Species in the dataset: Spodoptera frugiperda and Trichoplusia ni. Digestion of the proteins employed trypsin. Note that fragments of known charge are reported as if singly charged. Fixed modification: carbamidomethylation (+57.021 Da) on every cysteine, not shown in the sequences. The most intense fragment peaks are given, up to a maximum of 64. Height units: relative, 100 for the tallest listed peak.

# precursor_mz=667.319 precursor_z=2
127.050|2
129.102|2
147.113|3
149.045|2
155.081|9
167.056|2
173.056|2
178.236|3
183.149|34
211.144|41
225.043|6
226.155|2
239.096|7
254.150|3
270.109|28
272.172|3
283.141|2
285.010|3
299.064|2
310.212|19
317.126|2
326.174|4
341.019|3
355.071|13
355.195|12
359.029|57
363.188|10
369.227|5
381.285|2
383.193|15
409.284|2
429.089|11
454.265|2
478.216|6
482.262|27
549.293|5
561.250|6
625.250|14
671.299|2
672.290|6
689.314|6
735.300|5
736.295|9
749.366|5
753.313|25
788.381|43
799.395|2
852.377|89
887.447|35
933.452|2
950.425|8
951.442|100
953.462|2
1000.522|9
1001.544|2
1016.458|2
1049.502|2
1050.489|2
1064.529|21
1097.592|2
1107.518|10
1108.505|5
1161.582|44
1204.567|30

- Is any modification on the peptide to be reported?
  Yes, this peptide has oxidation on M8.

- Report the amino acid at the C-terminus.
  Lysine [K].

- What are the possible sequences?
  {"GDPLVVQM[Oxidation]DSEK": "firm, 99%"}

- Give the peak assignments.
  y1 (147.113); y3 (363.188); y4 (478.216); y5 (625.250); y6 (753.313); y7 (852.377); y8 (951.442); y9 (1064.529); y10 (1161.582); b2 (173.056); b3 (270.109); b4 (383.193); b5 (482.262); y1-H2O (129.102); y5-CH4SO (561.250); y6-CH4SO (689.314); y6-H2O (735.300); y7-CH4SO (788.381); y8-CH4SO (887.447); a4 (355.195); a5 (454.265); PL-CO internal (183.149); PL internal (211.144); PLV internal (310.212); DPL internal (326.174); PLVV internal (409.284)

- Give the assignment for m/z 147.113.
  The signal at m/z 147.113 corresponds to y1, namely the last residue (K), charge 1+.